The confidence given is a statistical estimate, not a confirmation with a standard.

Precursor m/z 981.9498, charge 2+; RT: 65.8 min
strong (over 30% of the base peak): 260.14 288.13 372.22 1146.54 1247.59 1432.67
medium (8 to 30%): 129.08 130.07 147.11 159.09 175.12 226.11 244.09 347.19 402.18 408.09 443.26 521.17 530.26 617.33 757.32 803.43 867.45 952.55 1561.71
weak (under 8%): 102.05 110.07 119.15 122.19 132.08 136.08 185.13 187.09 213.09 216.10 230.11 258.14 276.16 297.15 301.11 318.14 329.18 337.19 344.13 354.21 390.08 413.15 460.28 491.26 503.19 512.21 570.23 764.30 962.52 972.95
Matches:
#1 TWNEGQTPDMSVSSAPQK | 0.99
Molecular formula: C82H127N23O31S; Calculated monoisotopic mass: 1961.8789 Da; Precursor mass error: +3.1 ppm; Bond coverage: 10 of 17; Neutral mass: 1961.885 Da; Order not shown by the fragments: T1-W2, G5-Q6, P8-M10, S11-V12, P16-Q17
Assignments: 147.11 y_1 | 159.09 imm. W | 213.09 int PD | 216.10 int NE-CO | 230.11 int QT | 244.09 int NE | 258.14 y_2-NH3 | 260.14 a_2 | 288.13 b_2 | 301.11 int NEG | 344.13 int PDM | 354.21 y_3-H2O | 372.22 y_3 | 402.18 b_3 | 443.26 y_4 | 570.23 b_5-H2O | 617.33 y_6 | 803.43 y_8 | 972.95 prec-H2O++ | 1146.54 y_11 | 1247.59 y_12 | 1432.67 y_14 | 1561.71 y_15

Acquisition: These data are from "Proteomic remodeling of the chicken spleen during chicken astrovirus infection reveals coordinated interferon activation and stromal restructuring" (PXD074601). Sample source (organism): Gallus gallus. The protein sample was treated with trypsin for digestion. Mass spectrometer used: Q Exactive.